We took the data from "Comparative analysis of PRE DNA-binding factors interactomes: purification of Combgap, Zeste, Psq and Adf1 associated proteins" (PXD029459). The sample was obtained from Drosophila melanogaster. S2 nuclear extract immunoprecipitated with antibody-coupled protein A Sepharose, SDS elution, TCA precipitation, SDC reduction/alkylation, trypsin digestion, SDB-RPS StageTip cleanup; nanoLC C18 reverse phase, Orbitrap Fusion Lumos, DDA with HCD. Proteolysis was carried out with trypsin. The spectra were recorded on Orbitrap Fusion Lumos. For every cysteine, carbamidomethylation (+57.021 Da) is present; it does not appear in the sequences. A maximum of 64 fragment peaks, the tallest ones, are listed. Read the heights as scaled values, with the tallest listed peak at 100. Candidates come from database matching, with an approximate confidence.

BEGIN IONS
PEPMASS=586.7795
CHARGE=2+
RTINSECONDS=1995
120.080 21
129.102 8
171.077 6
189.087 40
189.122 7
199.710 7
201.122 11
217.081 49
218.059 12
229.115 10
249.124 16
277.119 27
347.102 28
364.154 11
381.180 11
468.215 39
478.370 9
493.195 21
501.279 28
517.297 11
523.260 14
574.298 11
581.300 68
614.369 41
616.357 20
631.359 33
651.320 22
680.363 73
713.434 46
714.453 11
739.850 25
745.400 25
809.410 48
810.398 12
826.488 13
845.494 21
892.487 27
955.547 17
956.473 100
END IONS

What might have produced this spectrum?
SEFEVISM[Oxidation]SK
Confidence: near certain

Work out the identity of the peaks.
956.473: y8 | 680.363: y6 | 581.300: y5 | 217.081: b2 | 809.410: y7 | 189.087: a2 | 468.215: y4 | 277.119: EF internal | 120.080: immonium F | 493.195: b4 | 249.124: EF-CO internal | 517.297: y5-CH4SO | 364.154: b3 | 381.180: y3 | 201.122: IS internal | 129.102: y1-H2O

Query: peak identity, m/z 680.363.
m/z 680.363, ion y6, the last 6 residues (VISMSK), charge 1+.